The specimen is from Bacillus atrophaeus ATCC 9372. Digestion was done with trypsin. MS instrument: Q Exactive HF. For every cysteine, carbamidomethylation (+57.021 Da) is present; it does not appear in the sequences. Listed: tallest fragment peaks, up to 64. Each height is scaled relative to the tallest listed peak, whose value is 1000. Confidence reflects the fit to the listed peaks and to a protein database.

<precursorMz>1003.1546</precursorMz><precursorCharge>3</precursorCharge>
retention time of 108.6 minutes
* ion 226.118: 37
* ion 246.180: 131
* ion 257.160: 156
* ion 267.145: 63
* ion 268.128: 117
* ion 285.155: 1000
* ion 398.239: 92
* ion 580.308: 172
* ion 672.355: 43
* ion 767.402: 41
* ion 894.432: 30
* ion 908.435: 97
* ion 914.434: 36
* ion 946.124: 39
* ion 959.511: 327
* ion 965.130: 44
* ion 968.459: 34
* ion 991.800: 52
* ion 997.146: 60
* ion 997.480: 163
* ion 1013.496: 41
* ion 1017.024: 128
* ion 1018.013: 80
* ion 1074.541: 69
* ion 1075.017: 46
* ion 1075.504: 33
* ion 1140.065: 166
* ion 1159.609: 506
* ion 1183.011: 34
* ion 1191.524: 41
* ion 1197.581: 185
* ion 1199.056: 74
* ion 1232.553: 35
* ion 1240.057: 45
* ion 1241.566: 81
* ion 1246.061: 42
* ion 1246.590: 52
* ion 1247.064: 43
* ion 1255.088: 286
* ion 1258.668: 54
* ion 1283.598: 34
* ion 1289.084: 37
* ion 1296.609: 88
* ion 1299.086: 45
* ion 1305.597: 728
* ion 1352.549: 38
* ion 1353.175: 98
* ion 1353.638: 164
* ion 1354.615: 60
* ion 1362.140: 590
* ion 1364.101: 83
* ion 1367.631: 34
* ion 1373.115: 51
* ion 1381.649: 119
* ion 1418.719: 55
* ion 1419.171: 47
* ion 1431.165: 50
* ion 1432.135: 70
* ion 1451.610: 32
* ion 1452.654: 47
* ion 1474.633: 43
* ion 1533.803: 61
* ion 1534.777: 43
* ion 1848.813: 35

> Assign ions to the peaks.
mz,ion
246.180,y2
672.355,y6
1159.609,y10
580.308,y10 2+
1258.668,y11
1533.803,y13
767.402,y13 2+
959.511,y16 2+
1017.024,y17 2+
1074.541,y18 2+
1140.065,y19 2+
1197.581,y20 2+
1255.088,y21 2+
1305.597,y22 2+
1362.140,y23 2+
908.435,y23 3+
1418.719,y24 2+
946.124,y24 3+
285.155,b3
398.239,b4
1474.633,b13
1848.813,b16
1381.649,b24 2+
1431.165,b25 2+
1246.061,y21-H2O 2+
1246.590,y21-NH3 2+
1296.609,y22-H2O 2+
1353.638,y23-NH3 2+
267.145,b3-H2O
268.128,b3-NH3
1373.115,b24-NH3 2+
257.160,a3
997.146,parent-H2O 3+
997.480,parent-NH3 3+

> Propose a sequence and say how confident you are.
NGLLTDDMDDLRDFQVPYARPAEEVK (prob. 0.99)